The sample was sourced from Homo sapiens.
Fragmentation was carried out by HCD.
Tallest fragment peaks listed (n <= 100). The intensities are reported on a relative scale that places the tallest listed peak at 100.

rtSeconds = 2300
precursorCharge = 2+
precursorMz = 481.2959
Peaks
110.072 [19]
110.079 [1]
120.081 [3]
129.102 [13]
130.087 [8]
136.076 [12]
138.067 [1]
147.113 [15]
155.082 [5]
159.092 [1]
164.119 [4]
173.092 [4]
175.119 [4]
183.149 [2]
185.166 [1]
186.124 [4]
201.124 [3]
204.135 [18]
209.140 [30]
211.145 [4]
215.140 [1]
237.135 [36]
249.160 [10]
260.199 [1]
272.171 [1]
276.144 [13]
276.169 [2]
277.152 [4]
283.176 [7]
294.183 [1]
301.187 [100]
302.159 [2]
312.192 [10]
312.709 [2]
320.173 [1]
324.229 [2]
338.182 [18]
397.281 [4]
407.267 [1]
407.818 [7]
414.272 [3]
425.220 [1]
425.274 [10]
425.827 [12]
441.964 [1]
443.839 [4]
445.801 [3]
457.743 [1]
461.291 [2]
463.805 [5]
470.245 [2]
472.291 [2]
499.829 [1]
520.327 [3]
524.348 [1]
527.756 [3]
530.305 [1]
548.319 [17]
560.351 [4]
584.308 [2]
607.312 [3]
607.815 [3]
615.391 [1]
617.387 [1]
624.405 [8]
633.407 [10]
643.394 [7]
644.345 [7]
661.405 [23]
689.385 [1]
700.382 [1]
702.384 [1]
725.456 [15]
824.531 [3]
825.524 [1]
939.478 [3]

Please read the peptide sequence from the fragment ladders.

Neutral precursor mass: 960.577 Da, from m/z 481.2959 at charge 2+.

The y series is read from the C-terminus and starts from water plus a proton (19.018):
y1 147.113: +128.095 = K
y2 204.135: +57.022 = G
y3 301.187: +97.052 = P
y4 414.272: +113.085 = L/I
y6 624.405: +210.133 = a gap that could be L/I + P
y7 725.456: +101.051 = T
y8 824.531: +99.075 = V
Taking the last y ion from MH+ leaves 137.05 = H

b series, N-terminal residue first, counted from a proton (1.007):
b2 237.135: +236.128 = a gap that could be H + V
b3 338.182: +101.047 = T
b5 548.319: +210.137 = a gap that could be L/I + P
b6 661.405: +113.086 = L/I
Subtract the last b ion from the whole peptide (MH+, less water): 282.17 = an unassigned stretch

Combined: HVT{210.137}LPGK. These steps give only the mass of each gap. Any L could be I.

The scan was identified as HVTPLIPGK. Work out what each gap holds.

- PL: calculated 210.137, observed 210.137
Peptide mass: 960.576 Da (calculated).

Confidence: 99%
Interpreted peaks: 110.072: Imm-H; 129.102: y1-H2O; 130.087: y1-NH3; 147.113: y1; 155.082: int(PG); 183.149: int(PL-CO); 186.124: y2-H2O; 201.124: int(VT); 204.135: y2; 209.140: a2; 211.145: int(PL); 237.135: b2; 283.176: y3-H2O; 294.183: int(TPL-H2O); 301.187: y3; 312.192: int(TPL); 312.709: y6++; 320.173: b3-H2O; 324.229: int(PLI); 338.182: b3; 414.272: y4; 425.274: int(TPLI); 472.291: parent-H2O++; 520.327: a5; 530.305: b5-H2O; 548.319: b5; 624.405: y6; 633.407: a6; 643.394: b6-H2O; 661.405: b6; 725.456: y7; 824.531: y8